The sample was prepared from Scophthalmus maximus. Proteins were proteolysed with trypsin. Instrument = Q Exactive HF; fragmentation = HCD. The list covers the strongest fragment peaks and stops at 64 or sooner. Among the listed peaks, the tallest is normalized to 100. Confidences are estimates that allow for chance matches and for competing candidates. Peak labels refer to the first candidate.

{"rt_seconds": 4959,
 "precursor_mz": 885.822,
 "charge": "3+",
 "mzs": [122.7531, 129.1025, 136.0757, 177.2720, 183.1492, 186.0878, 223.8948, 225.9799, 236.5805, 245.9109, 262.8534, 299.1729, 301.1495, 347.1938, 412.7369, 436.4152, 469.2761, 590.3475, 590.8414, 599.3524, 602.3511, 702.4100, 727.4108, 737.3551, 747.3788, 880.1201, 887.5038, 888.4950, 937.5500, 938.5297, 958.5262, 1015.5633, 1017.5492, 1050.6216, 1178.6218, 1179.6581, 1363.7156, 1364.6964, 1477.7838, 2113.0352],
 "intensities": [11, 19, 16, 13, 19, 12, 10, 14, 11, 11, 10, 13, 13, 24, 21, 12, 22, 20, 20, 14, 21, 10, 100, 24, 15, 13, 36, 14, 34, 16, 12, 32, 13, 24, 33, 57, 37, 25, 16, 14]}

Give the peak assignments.
y3 347.19
y6 602.35
y8 887.50
y9 1015.56
y10 1178.62
y12 1363.72
b5 599.35
b6 727.41
b7^2 412.74
b8 937.55
b8^2 469.28
b9 1050.62
b10 1179.66
b10^2 590.35
y1-H2O 129.10
GQ internal 186.09
LGQ internal 299.17
Imm-Y 136.08

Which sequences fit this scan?
RSELLQPLLELGQYQWVAALAEK, almost certain

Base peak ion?
The m/z 727.4108 peak is b6, meaning the first 6 residues (RSELLQ), charge 1+.

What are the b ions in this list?
b5, b6, b7, b8, b9 and b10.

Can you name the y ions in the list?
y3, y6, y8, y9, y10 and y12.